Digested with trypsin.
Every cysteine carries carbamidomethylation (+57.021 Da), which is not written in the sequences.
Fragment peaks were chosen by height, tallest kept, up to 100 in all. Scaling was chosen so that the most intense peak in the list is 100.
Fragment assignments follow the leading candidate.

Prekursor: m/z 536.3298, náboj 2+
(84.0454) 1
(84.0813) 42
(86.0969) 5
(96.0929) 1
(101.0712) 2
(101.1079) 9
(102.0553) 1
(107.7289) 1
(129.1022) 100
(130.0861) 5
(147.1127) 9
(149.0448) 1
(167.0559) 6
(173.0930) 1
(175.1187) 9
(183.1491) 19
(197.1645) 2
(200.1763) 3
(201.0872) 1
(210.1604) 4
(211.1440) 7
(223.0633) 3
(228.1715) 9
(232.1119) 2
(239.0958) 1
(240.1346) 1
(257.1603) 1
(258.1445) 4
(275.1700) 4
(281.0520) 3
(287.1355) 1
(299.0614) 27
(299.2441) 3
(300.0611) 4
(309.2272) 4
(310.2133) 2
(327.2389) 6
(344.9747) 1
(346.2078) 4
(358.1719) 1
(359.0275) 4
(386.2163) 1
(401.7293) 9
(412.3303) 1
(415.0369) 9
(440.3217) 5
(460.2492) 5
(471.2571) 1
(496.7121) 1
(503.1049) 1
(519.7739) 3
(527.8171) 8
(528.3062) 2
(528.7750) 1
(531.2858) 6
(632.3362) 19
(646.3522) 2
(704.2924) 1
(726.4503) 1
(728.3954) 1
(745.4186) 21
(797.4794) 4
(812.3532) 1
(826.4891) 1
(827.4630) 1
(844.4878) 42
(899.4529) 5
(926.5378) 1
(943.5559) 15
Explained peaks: 147.1127 y1; 275.1700 y2; 346.2078 y3; 460.2492 y4; 531.2858 y5; 632.3362 y6; 745.4186 y7; 844.4878 y8; 943.5559 y9; 228.1715 b2; 327.2389 b3; 440.3217 b4; 726.4503 b7; 797.4794 b8; 129.1022 y1-H2O; 130.0861 y1-NH3; 257.1603 y2-H2O; 258.1445 y2-NH3; 728.3954 y7-NH3; 827.4630 y8-NH3; 926.5378 y9-NH3; 210.1604 b2-H2O; 211.1440 b2-NH3; 309.2272 b3-H2O; 310.2133 b3-NH3; 101.1079 a1; 200.1763 a2; 299.2441 a3; 412.3303 a4; 527.8171 precursor-NH3^2+; 173.0930 internal-TA; 287.1355 internal-TAN; 358.1719 internal-TANA; 84.0454 Imm-Q-NH3; 84.0813 Imm-K-NH3; 86.0969 Imm-L/I; 101.0712 Imm-Q
Best hit: KVVLTANAQK (0.99)
Molecular formula: C47H86N14O14 | Monoisotopic mass: 1070.6448 Da | Intensity explained: 74% | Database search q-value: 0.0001 | Order not shown by the fragments: none